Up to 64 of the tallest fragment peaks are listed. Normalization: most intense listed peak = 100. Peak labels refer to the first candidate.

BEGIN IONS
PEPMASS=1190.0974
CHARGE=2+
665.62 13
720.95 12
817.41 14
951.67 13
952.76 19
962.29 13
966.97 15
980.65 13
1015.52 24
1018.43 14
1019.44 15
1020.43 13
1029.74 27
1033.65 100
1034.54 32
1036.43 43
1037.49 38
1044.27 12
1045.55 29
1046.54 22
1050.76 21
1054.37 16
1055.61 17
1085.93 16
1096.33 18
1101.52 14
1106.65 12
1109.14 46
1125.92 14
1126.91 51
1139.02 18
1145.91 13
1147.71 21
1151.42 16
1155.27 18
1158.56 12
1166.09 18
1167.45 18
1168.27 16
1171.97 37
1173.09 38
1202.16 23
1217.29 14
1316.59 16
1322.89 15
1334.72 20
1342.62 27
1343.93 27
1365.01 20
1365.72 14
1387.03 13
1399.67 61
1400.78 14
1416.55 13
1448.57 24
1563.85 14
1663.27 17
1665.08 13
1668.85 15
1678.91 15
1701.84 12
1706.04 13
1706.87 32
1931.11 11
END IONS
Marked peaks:
y9	1045.55
y10	1158.56
y12	1342.62
y13	1399.67
y19++	1055.61
b8	817.41
b13	1334.72
b10-H2O	1019.44
b13-H2O	1316.59
y9 M+1	1046.54
y13 M+1	1400.78
Candidates:
1) VGIFDADVYGPSLPTM(+15.99)VSPELR (prob. 90%)
Modifications: oxidation on M16 | Elemental formula: C107H167N25O34S | Theoretical neutral mass: 2378.1828 Da | Precursor mass error: -1.1 ppm | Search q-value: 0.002 | Protein: Fe-S cluster assembly factor HCF101, chloroplastic (KP509_05G039700, A0A8T2UN90) | Residues: 211-232 | Taxon: Ceratopteris richardii | Observed mass: 2378.180 Da

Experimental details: The sample was sourced from Ceratopteris richardii. Experimental condition: run type: fraction series; material: frond extract; extract: native extract, size exclusion chromatography. Protease used: trypsin. The instrument used was Orbitrap Fusion. Fragment masses are of low resolution, good to about 0.5 m/z.